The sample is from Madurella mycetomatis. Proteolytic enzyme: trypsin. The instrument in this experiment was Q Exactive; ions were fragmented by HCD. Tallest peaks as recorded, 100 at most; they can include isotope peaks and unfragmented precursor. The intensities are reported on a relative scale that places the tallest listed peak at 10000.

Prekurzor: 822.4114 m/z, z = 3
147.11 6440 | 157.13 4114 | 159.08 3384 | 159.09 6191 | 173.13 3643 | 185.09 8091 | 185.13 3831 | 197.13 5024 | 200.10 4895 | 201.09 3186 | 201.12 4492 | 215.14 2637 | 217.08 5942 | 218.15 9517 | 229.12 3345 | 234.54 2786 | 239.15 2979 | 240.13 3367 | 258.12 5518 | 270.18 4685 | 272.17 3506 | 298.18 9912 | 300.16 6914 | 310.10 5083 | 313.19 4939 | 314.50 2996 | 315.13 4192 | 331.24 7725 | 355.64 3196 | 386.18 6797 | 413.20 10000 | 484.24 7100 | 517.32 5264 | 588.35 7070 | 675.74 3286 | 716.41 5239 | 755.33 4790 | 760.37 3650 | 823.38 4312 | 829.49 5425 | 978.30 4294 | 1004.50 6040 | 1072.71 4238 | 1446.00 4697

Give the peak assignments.
y1 +K	147.11
y2 +A	218.15
y3 +I	331.24
y4 +W	517.32
y5 +A	588.35
y6 +Q	716.41
y7 +I	829.49
b2 +(ac)-AA	185.09
b3 +L	298.18
b4 +D	413.20
b5 +A	484.24
b9	1004.50
y2-NH3	201.12
a3	270.18
int. AL-CO	157.13
int. SA	159.08
int. AL	185.13
int. AQ	200.10
int. AE	201.09
int. ES	217.08
int. LD	229.12
int. AW	258.12
int. ALD	300.16
int. IQA	313.19
int. DAQ	315.13
int. QAW	386.18
Imm-W	159.09

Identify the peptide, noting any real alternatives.
(ac)-AALDAQKYTSAEESEIQAWIAK
Confidence: secure, 99%